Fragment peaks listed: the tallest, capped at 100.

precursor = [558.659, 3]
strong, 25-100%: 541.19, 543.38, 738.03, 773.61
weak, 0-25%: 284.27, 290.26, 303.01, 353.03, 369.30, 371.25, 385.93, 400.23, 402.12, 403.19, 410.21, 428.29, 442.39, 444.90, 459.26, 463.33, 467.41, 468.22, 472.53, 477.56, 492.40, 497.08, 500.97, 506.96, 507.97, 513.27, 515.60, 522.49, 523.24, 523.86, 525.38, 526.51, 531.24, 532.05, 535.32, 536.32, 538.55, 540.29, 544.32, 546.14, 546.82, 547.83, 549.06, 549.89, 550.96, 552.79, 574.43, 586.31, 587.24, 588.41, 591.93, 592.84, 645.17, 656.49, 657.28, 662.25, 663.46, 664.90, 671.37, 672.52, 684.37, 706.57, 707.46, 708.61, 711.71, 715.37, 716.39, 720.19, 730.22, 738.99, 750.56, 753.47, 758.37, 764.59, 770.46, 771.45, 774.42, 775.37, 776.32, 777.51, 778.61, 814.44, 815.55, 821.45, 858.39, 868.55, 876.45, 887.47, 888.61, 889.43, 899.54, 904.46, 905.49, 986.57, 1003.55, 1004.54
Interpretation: KAYELGLEVKPWIK (prob. 99%)
PTMs: none; Formula: C81H128N18O20; Theoretical neutral mass: 1672.9552 Da; Explained intensity: 41%; Backbone bonds with an ion: 10 of 13; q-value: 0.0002; Measured neutral mass: 1672.955 Da; Residues the ladder does not order: L5-G6, P11-W12, I13-K14
Assigned peaks:
385.93	y6²⁺
472.53	b12³⁺
543.38	y4
544.32	y4+i
552.79	parent-H2O³⁺
591.93	y10²⁺
656.49	y11²⁺
662.25	b6
671.37	y5
672.52	y5+i
738.03	y12²⁺
764.59	b13²⁺ or y13-H2O²⁺
770.46	y6
771.45	y6+i
773.61	y13²⁺
899.54	y7
904.46	b8
905.49	b8+i
1003.55	b9
1004.54	b9+i

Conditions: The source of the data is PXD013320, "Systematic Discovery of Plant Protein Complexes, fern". Source organism: Ceratopteris richardii. Recorded for this sample: run type: fraction series; material: frond extract; extract: native extract, size exclusion chromatography. Protease for the digest: trypsin. The spectra were recorded on Orbitrap Fusion. Fragment masses are of low resolution, good to about 0.5 m/z.